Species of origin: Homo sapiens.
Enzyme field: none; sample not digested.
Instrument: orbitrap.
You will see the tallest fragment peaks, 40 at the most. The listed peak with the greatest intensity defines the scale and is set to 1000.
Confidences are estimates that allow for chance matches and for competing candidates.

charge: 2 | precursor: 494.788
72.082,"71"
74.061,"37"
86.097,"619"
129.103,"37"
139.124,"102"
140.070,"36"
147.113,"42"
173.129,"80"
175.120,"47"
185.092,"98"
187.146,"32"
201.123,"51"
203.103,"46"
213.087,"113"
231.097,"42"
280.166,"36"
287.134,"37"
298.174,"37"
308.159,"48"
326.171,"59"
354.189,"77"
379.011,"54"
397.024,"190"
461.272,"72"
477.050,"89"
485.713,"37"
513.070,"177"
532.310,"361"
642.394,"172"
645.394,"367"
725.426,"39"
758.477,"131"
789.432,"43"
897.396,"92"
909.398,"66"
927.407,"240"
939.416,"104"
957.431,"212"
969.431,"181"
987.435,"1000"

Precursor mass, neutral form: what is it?
In daltons, 987.561, from (m/z − 1.00728) × 2.

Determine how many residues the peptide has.
The peptide is 9 residues long.

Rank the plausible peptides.
ETILANTVK - 0.99

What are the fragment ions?
72.082 = immonium V, 74.061 = immonium T, 86.097 = immonium L/I, 129.103 = y1-H2O, 147.113 = y1, 203.103 = a2, 213.087 = b2-H2O, 231.097 = b2, 287.134 = int ANT, 326.171 = b3-H2O, 461.272 = y4, 532.310 = y5, 645.394 = y6, 758.477 = y7

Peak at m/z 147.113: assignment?
The signal at m/z 147.113 corresponds to y1, namely the last residue (K), charge 1+.